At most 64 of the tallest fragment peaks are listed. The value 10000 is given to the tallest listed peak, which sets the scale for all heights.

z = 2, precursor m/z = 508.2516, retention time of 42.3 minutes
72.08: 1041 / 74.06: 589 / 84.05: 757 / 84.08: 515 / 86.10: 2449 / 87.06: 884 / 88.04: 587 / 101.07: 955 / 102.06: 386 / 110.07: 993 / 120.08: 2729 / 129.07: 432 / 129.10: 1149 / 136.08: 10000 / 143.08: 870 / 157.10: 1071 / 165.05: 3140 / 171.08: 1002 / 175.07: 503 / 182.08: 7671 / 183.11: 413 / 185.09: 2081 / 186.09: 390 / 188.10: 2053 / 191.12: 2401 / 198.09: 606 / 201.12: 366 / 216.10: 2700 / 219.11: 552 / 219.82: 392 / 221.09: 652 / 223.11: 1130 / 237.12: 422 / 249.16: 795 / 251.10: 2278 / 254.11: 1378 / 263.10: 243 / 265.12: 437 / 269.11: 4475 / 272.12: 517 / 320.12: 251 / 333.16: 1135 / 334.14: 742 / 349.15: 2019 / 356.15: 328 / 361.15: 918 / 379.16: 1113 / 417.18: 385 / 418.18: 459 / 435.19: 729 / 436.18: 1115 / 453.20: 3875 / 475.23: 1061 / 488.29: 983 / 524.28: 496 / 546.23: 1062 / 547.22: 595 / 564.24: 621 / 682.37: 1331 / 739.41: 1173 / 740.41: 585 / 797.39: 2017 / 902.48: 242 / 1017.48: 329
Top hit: AFDGHAREL [favoured]
Labelled peaks: 84.05 imm(E-H2O); 86.10 imm(L/I); 88.04 imm(D); 102.06 imm(E); 110.07 imm(H); 120.08 imm(F); 191.12 a2; 219.11 b2; 334.14 b3; 488.29 y4; 682.37 y6; 797.39 y7

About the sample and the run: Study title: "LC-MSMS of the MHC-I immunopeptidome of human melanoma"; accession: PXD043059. Species: Homo sapiens. No protease step here; the peptides were measured undigested. The instrument was orbitrap.